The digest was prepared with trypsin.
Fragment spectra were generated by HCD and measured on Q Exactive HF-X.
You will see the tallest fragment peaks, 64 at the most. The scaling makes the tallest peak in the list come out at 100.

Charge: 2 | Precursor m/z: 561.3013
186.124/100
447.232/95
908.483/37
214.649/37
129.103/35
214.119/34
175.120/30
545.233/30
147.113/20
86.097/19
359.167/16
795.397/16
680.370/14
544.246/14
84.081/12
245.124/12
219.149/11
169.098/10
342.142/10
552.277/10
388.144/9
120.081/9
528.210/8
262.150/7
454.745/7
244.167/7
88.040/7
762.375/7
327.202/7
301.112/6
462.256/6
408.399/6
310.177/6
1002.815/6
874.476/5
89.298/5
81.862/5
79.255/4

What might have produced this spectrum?
NVLDKNQYK, near certain, 99%

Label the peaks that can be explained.
147.11 y1 +K; 310.18 y2 +Y; 552.28 y4 +NQ; 680.37 y5 +K; 795.40 y6 +D; 908.48 y7 +L; 454.75 y7^2; 214.12 b2 +NV; 327.20 b3 +L; 129.10 y1-H2O; 186.12 a2; 84.08 K-NH3 immonium; 86.10 L/I immonium; 88.04 D immonium

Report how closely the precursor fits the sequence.
The calculated value is m/z 561.3011, and the resulting error is +0.3 ppm.

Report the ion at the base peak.
The peak at m/z 186.124 belongs to a2, i.e. the first 2 residues (NV), charge 1+, minus CO.